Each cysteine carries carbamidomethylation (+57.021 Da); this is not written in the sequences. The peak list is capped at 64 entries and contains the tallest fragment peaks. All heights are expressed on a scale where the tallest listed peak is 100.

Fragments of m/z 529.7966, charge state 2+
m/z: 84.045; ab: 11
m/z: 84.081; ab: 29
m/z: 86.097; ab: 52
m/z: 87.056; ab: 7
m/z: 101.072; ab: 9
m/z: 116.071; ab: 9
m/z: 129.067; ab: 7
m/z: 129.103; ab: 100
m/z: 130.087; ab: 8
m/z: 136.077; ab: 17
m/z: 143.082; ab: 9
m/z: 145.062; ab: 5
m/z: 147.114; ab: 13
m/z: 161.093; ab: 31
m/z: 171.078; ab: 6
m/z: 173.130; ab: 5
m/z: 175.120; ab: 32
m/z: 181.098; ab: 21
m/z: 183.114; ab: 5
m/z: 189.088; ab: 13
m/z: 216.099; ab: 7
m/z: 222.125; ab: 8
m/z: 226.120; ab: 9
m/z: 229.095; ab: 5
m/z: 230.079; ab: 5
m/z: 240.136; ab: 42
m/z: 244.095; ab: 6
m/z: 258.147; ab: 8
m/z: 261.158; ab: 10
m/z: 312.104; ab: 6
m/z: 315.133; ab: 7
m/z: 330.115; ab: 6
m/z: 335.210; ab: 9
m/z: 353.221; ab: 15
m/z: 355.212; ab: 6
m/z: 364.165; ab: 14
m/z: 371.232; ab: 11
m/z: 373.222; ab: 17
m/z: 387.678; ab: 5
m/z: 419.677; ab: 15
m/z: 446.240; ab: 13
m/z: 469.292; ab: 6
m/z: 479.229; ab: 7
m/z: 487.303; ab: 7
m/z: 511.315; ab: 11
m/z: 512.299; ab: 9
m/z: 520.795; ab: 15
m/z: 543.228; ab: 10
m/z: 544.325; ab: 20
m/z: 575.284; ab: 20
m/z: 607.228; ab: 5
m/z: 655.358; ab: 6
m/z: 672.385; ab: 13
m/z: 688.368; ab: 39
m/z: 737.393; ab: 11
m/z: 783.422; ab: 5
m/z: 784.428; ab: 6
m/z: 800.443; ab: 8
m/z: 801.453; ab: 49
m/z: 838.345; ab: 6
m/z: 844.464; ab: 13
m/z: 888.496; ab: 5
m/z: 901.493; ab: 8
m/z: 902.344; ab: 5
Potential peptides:
1) KELIN[+0.9840]RER, uncertain, 50%
2) KELINR[+0.9840]ER, uncertain, 40%
Matched peaks (best match): 175.120: y1, 575.284: y4, 688.368: y5, 801.453: y6, 258.147: b2, 371.232: b3, 783.422: y6-18, 784.428: y6-17, 240.136: b2-18, 353.221: b3-18, 520.795: p-18(2+), 84.045: Imm-E-18, 84.081: Imm-K-17, 86.097: Imm-L/I

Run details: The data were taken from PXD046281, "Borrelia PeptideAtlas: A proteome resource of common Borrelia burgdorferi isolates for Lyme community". Species sampled: Borreliella burgdorferi. Sample conditions: run type: fraction series; strain: B31-5A4; extract: total proteome, high pH reversed-phase fractionation; fraction: fraction 1.